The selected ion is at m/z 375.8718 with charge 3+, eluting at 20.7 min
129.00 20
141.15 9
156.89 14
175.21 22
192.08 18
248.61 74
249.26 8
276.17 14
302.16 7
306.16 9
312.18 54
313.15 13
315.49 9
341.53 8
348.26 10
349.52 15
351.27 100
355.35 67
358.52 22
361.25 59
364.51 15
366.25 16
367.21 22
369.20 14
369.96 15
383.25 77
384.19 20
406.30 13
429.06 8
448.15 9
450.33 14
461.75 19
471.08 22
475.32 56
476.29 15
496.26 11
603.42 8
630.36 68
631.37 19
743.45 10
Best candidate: KE[Carbamidomethyl]LSDIAHR [tentative]; else K[Carbamidomethyl]ELSDIAHR [doubtful]; else [Carbamidomethyl]-KELSDIAHR [doubtful]
Peak assignments, taking the likeliest candidate: 175.21 y1, 248.61 y4^2, 306.16 y5^2, 312.18 y2, 366.25 y3-NH3, 369.96 p-H2O^3, 383.25 y3, 384.19 y3+i, 406.30 y7^2, 496.26 y4, 630.36 b5, 631.37 b5+i, 743.45 b6

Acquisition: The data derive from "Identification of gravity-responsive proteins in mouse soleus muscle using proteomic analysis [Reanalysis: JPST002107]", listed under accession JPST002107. Source species: Mus musculus. Sample conditions: strain: C57BL/6J; material: soleus muscle; treatment: hypergravity. For digestion, trypsin was used. Measurements were performed with LTQ Orbitrap Elite as the instrument. Fragment masses are of low resolution, good to about 0.5 m/z.